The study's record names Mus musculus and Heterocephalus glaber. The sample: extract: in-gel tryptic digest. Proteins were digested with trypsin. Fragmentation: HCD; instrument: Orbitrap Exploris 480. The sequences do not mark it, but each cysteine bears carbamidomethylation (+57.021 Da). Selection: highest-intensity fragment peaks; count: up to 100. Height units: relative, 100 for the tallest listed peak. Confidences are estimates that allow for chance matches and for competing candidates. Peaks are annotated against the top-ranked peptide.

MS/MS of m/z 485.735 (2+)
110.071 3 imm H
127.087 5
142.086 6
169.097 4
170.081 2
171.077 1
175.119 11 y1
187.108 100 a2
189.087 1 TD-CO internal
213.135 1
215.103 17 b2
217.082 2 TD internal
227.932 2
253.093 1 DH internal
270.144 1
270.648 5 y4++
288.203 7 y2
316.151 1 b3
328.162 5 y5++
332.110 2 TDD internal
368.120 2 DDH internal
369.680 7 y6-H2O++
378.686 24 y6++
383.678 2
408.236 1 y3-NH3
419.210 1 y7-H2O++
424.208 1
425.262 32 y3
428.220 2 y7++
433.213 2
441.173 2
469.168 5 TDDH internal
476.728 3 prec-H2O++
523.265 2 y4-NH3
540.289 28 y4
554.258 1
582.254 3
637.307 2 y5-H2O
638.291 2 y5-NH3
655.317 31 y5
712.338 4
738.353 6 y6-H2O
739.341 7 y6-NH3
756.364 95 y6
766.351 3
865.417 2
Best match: DVTDDHIR - 99%
Chemical formula: C39H63N13O16
Intensity explained: 91%
Bonds covered: 7 of 7
Specificity: one end was not made by the enzyme
Residues the ladder does not order: none